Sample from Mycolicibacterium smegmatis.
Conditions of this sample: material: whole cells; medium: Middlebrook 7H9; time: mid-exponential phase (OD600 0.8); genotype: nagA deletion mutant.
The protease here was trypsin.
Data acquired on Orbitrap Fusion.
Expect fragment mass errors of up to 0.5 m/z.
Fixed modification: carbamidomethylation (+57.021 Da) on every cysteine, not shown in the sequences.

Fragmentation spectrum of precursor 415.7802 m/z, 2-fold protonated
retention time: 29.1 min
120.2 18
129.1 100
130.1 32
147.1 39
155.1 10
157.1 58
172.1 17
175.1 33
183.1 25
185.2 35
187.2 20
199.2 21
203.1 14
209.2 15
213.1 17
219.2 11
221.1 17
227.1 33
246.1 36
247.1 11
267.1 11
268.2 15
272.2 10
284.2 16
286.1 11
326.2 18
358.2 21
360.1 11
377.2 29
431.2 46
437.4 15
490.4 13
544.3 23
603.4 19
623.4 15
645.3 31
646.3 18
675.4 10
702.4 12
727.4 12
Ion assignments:
147.1 y1
246.1 y2
377.2 y3
490.4 y4
603.4 y5
702.4 y6
129.1 y1-H2O
Candidate: KVLIMVK
Confidence in the match: 99%
Theoretical neutral mass: 829.5459 Da; Precursor error: -0.1 ppm; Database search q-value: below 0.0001; Protein match: 6-phosphogluconate dehydrogenase, decarboxylating (gnd, A0QYE7); Measured neutral mass: 829.546 Da; Order not shown by the fragments: none